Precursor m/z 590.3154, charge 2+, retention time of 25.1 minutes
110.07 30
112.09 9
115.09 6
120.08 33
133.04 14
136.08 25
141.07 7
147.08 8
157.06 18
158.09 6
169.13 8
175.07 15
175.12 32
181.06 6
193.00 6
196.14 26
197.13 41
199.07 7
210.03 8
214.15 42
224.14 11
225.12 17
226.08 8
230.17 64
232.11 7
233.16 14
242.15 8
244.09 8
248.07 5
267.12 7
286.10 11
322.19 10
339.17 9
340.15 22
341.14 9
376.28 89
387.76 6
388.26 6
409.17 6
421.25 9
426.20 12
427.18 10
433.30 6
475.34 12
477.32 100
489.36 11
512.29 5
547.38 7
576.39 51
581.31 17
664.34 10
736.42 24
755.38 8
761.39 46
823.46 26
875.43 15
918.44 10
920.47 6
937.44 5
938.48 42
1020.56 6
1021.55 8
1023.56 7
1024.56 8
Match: QLDSC[Carbamidomethyl]VTK[TMT6plex]
Est. probability: 0.99
Elemental formula: C46[13C]4H87N12[15N]O17S
Theoretical neutral mass: 1178.6168 Da
Mass error: -0.5 ppm
Intensity explained: 51%
Bonds covered: 6 of 7
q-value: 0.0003
From protein: Protein FAM136A (Fam136a, Q9CR98)
Position in protein: 106-113
Organism: Mus musculus
Order not fixed by the main ion series: Q1-L2
Peak identities: imm C(cam) (133.04), a2 (214.15), b2-H2O (224.14), b2-NH3 (225.12), cleaved tag (230.17), b2 (242.15), internal-SC[Carbamidomethyl] (248.07), b3-H2O (339.17), b3-NH3 (340.15), y1 (376.28), b4-H2O (426.20), b4-NH3 (427.18), y2 (477.32), y3 (576.39), precursor-H2O^2 (581.31), y4 (736.42), y5 (823.46), y6-H2O (920.47), y6 (938.48)

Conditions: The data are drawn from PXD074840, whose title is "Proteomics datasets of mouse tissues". Biological source: Mus musculus. The sample: strain: C57BL/6N; sex: male and female mixed in TMT set. The peptides result from digestion with trypsin. Note that the data were acquired on Orbitrap Exploris 240 with HCD fragmentation.